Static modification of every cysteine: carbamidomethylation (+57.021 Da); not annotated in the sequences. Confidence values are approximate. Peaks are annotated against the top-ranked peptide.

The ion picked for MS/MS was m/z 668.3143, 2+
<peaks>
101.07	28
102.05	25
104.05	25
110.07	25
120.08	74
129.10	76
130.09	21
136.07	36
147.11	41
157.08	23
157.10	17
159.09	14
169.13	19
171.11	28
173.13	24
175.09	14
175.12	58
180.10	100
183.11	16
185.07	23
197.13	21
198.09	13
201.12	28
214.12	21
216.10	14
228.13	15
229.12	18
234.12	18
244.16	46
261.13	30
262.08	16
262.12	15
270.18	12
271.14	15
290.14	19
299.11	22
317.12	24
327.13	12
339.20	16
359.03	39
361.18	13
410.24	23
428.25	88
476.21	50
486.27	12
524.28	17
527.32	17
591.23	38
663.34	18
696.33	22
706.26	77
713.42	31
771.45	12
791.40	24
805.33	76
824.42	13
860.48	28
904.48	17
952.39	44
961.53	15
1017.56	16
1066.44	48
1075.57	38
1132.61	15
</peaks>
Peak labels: Imm-E 102.05; Imm-F 120.08; b2 171.11; y1 175.12; b3 270.18; internal GVN 271.14; y2 290.14; internal VNF 361.18; y4 476.21; y5 591.23; y6 706.26; y7 805.33; y8 952.39; y9 1066.44
Suggested sequence: LGVNFVDDGEDR
Match confidence: 99%
Other possibilities: n/a
PTMs: none
Intensity explained: 31%
Bonds covered: 9 of 11
Protein's organism: Sparus aurata
Measured neutral mass: 1334.614 Da
Residues whose order the peaks leave open: L1-G2, G9-E10

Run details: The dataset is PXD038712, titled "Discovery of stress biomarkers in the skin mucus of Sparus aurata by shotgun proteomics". Species sampled: Sparus aurata. Recorded for this sample: material: skin mucus; treatment: hypoxia. Protease used: trypsin. Acquired on Q Exactive.